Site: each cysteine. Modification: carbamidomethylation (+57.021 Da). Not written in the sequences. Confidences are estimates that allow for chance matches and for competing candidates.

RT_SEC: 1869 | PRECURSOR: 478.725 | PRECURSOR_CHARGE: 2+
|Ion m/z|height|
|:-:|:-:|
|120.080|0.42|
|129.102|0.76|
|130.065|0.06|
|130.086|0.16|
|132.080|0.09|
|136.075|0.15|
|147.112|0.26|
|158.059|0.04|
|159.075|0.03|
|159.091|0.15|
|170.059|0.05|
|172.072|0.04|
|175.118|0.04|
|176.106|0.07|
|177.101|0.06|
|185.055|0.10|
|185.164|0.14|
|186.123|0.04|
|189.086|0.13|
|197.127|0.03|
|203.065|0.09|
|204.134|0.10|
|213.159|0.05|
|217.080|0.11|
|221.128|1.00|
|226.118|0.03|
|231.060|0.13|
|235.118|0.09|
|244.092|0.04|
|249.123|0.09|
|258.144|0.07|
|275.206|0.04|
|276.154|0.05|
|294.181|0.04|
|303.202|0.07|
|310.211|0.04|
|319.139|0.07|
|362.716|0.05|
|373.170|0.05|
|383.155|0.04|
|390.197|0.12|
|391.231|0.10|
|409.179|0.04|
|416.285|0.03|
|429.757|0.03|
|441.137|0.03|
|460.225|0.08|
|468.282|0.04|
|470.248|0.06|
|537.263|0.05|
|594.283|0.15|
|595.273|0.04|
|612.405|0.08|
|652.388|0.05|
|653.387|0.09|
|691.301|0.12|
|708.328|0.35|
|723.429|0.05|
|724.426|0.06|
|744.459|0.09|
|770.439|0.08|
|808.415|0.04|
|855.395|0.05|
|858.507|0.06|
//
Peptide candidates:
* TFNGFNEK	very high, 99%
Molecular formula: C43H61N11O14
Theoretical neutral mass: 955.4399 Da
Explained intensity: 55%
Bond coverage: 7 of 7
Protein's organism: Fervidobacterium pennivorans
Neutral mass: 955.435 Da
Annotated peaks: immonium F at 120.080 | y1-H2O at 129.102 | y1-NH3 at 130.086 | y1 at 147.112 | internal NG at 172.072 | a2 at 221.128 | internal NE at 244.092 | b2 at 249.123 | y2-H2O at 258.144 | y2 at 276.154 | internal FNG at 319.139 | y3-NH3 at 373.170 | y3 at 390.197 | y4 at 537.263 | y5 at 594.283 | y6-NH3 at 691.301 | y6 at 708.328 | y7 at 855.395

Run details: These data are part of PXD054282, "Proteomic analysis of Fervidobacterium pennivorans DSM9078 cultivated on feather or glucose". Taxon: Fervidobacterium pennivorans DSM 9078. Sample details: strain: DSM 9078; genome: CP003260. The protease here was trypsin. Acquisition was done on Orbitrap Exploris 480.